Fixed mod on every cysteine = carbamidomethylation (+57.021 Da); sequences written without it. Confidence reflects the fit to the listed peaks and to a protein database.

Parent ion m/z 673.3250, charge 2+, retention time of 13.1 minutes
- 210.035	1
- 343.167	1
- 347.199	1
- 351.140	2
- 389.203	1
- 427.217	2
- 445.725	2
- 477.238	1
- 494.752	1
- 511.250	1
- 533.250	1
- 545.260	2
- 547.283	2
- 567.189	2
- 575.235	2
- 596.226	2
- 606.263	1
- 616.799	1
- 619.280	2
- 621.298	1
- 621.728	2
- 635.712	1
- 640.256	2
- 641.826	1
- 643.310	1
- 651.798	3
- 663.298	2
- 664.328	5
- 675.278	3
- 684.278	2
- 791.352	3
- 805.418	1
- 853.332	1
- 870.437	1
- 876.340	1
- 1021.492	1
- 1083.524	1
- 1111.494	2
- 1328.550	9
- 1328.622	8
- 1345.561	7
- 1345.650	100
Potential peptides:
  [+26.0157]-EGITKDEAEEAK - outside chance, 25%
Measured neutral mass: 1344.635 Da
Fragment annotation: 347.199 y3; 547.283 y5; 791.352 y7; 870.437 b8; 1111.494 b10-NH3

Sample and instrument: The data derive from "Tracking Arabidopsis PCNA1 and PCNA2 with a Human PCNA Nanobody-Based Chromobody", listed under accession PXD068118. Sampled organism(s): Arabidopsis thaliana. Recorded for this sample: material: flower buds; genotype: pPCNA1-PCNA1-TagRFP expressing; treatment: pull-down with RFP-Trap; extract: formaldehyde cross-linked RFP-Trap immunoprecipitate. Enzyme: trypsin. The measurements were made on timsTOF Pro 2.